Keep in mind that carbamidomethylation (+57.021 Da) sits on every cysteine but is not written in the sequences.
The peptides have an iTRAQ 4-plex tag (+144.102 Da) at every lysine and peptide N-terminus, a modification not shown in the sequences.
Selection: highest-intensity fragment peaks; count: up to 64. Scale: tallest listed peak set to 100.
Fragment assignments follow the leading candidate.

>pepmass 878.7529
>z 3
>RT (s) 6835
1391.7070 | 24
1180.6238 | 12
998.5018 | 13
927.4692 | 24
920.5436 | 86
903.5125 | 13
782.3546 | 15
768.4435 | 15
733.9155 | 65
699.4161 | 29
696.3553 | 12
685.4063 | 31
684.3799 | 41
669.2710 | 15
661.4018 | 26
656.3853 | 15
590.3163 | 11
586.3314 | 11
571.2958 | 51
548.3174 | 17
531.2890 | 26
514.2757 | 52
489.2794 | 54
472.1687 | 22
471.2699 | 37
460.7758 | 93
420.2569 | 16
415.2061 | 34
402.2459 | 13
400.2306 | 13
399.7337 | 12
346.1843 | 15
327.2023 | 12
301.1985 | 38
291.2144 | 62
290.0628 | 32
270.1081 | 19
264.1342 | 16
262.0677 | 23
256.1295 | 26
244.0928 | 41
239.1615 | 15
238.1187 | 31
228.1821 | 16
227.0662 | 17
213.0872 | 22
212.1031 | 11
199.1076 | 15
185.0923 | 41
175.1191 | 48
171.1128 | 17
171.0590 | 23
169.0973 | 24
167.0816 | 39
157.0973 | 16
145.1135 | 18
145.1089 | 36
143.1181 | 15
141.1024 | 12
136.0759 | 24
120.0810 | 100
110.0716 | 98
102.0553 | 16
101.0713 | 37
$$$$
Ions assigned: 120.0810 = Imm-F; 460.7758 = y6++; 920.5436 = y6; 514.2757 = b4-H3PO4; 571.2958 = b5-H3PO4; 175.1191 = y1; 684.3799 = b6-H3PO4; 101.0713 = Imm-Q; 145.1089 = whole tag; 415.2061 = b3-H3PO4; 927.4692 = b8-H3PO4; 1391.7070 = y11; 472.1687 = internal PDGSD; 270.1081 = internal PDG; 669.2710 = b5; 782.3546 = b6; 346.1843 = b2; 903.5125 = y6-NH3; 998.5018 = b9-H3PO4; 696.3553 = y11++; 590.3163 = y9++
Candidates:
* SNS[Phospho]VGIQDAFPDGSDPTFQKR - fairly confident
Molecular formula: C105[13C]6H173N30[15N]2O40P
Monoisotopic mass: 2633.2366 Da
Mass error: +0.1 ppm
Share of listed intensity explained: 41%
Backbone bonds with an ion: 7 of 20
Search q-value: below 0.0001
Protein: AT-rich interactive domain-containing protein 1A (Arid1a, A2BH40)
Location: 1183-1203

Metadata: Species sampled: Mus musculus. Recorded for this sample: material: primary astrocytes; extract: singly phosphorylated peptides; fraction: 2. The protein sample was treated with trypsin for digestion. The mass spectrometer was Q Exactive.